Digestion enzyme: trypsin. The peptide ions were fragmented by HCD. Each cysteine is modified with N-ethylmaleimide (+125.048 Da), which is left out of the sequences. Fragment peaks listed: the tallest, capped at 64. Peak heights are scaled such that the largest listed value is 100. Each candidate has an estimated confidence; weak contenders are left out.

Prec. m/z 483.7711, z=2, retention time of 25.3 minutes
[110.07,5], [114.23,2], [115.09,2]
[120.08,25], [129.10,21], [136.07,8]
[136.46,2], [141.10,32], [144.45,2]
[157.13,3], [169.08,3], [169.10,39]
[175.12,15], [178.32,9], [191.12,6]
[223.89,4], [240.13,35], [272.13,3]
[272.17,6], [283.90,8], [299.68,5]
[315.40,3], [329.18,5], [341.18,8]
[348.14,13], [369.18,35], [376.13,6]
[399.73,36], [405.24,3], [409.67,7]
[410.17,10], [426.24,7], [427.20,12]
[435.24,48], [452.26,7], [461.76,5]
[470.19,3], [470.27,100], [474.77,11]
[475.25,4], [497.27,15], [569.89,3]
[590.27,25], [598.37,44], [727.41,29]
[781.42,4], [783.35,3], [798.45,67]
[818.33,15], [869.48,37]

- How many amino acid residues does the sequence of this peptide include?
  A total of 9 residues.

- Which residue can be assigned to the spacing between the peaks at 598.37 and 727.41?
  Gap of 129.04 observed, consistent with residue mass 129.04 for glutamate (E).

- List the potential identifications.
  {"PAAEKPTPR": 0.99}

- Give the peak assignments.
  470.27 is y4+, 798.45 is y7+, 435.24 is y8++, 598.37 is y5+, 169.10 is b2+, 869.48 is y8+, 399.73 is y7++, 240.13 is b3+, 369.18 is b4+, 141.10 is a2+, 727.41 is y6+, 497.27 is b5+, 175.12 is y1+, 474.77 is prec-H2O++, 341.18 is a4+, 452.26 is y4-H2O+, 426.24 is y8-H2O++, 272.17 is y2+, 329.18 is int(AEK), 299.68 is y5++, 475.25 is prec-NH3++, 781.42 is y7-NH3+, 272.13 is int(AAE)

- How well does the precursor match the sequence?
  Calculated m/z: 483.7720; error: -1.8 ppm.

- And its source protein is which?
  Vacuolar import and degradation protein (Rt10032_c07g3092, A0A511KGN4, Rhodotorula toruloides), residues 837 to 845 (other genes whose proteins hold it: 3).